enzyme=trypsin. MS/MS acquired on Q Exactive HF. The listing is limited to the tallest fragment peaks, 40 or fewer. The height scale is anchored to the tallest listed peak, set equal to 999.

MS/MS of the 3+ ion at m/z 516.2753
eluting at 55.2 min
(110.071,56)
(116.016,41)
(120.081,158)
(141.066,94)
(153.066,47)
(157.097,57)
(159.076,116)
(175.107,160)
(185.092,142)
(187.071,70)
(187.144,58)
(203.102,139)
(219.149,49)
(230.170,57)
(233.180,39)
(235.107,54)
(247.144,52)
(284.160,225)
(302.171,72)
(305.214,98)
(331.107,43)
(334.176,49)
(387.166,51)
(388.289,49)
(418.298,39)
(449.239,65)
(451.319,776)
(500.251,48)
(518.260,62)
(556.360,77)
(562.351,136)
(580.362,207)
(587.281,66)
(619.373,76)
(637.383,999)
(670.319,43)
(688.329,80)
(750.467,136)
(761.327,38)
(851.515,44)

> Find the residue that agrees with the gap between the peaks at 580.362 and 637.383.
The gap equals 57.021 and corresponds to glycine (G), which has a residue mass of 57.021.

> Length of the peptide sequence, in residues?
11 residues.

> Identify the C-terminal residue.
It is lysine (K).

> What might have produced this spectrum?
TTVFSC[+57.0215]TLGEK[+304.2071]
Assignment confidence: 0.99

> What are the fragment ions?
F immonium 120.08, internal GE-28 159.08, a2 175.11, b2-18 185.09, internal GE 187.07, b2 203.10, internal VF-28 219.15, internal FS 235.11, internal VF 247.14, b3-18 284.16, b3 302.17, intact tag 305.21, internal VFS 334.18, b4 449.24, y1 451.32, b5-18 518.26, y2-18 562.35, y2 580.36, y3-18 619.37, y3 637.38, y4 750.47, y5 851.52

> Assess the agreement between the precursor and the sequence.
By calculation the m/z is 516.2751, which means an error of +0.5 ppm.

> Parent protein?
Fatty acid-binding protein 5 (Fabp5, P55053), residues 62 to 72.

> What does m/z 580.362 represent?
The peak at m/z 580.362 is the ion y2, which here means the last 2 residues (EK), charge 1+.